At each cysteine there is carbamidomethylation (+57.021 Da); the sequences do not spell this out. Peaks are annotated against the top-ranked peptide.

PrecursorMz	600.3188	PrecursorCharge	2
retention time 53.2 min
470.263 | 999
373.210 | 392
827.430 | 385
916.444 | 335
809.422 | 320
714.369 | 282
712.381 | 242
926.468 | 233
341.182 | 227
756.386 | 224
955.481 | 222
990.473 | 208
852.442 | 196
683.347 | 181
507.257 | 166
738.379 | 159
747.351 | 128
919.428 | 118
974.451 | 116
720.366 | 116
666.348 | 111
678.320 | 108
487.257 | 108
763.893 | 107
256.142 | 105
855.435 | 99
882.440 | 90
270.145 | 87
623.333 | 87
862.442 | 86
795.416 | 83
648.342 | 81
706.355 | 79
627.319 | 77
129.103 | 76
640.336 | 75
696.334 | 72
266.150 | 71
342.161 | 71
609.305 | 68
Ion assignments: 373.210: y4 | 487.257: b5 | 756.386: b8 | 827.430: b9 | 341.182: b4-H2O | 738.379: b8-H2O | 809.422: b9-H2O | 270.145: int(PTA)
Match: LSTGQPTAAPSVA
Match confidence: fairly high, 90%
Elemental formula: C51H86N14O19 | Calculated monoisotopic mass: 1198.6194 Da | Precursor error: +3.1 ppm | Explained intensity: 27% | Observed mass: 1198.623 Da | Order not fixed by the main ion series: L1-Q5, P6-A8, P10-A13

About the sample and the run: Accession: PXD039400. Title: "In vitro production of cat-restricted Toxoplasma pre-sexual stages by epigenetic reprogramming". Species listed for the study: Homo sapiens and Toxoplasma gondii RH. The sample: strain: RH AP2XII-1 mAID / AP2XI-2 mAID; material: infected human foreskin fibroblast cells; genotype: AP2XII-1 and AP2XI-2 conditional double knockdown (auxin-inducible degron); treatment: indole-3-acetic acid (AP2 depletion); time: 48 h; medium: DMEM with 10% fetal bovine serum. The digest was prepared with trypsin. The mass spectrometer used for acquisition was Q Exactive HF.